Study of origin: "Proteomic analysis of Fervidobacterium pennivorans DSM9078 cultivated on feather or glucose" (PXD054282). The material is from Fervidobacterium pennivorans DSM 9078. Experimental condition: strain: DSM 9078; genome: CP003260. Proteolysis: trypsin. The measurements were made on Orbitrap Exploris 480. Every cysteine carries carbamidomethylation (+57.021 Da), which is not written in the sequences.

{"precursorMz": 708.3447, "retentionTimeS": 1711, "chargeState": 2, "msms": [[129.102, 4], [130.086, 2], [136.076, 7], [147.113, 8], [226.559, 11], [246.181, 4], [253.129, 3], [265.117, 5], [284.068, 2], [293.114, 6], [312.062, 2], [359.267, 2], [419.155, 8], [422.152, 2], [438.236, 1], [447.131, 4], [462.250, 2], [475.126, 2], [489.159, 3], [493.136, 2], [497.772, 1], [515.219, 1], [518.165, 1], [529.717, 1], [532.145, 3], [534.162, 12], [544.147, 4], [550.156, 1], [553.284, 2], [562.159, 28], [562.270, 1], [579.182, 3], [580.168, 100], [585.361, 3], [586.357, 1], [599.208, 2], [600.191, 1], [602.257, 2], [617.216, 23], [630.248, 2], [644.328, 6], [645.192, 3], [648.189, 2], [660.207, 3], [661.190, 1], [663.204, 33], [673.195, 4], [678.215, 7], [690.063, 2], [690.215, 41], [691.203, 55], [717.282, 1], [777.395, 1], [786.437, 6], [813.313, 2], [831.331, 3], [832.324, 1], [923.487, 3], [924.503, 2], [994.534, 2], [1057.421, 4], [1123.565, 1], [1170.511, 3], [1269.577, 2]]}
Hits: {"YEEAHSNPELVK": "almost certain, 99%"}
Modifications: none
Share of listed intensity explained: 17%
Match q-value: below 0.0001
Species: Fervidobacterium pennivorans
Peptide ends: one end was not made by the enzyme
Order taken from the database: Y1-E2, P8-E9
Annotation:
147.113: y1
246.181: y2
359.267: y3
585.361: y5
786.437: y7
923.487: y8
462.250: y8 2+
994.534: y9
497.772: y9 2+
1123.565: y10
293.114: b2
422.152: b3
630.248: b5
717.282: b6
831.331: b7
1057.421: b9
1170.511: b10
1269.577: b11
129.102: y1-H2O
130.086: y1-NH3
553.284: y10-H2O 2+
813.313: b7-H2O
265.117: a2
602.257: a5
136.076: imm. Y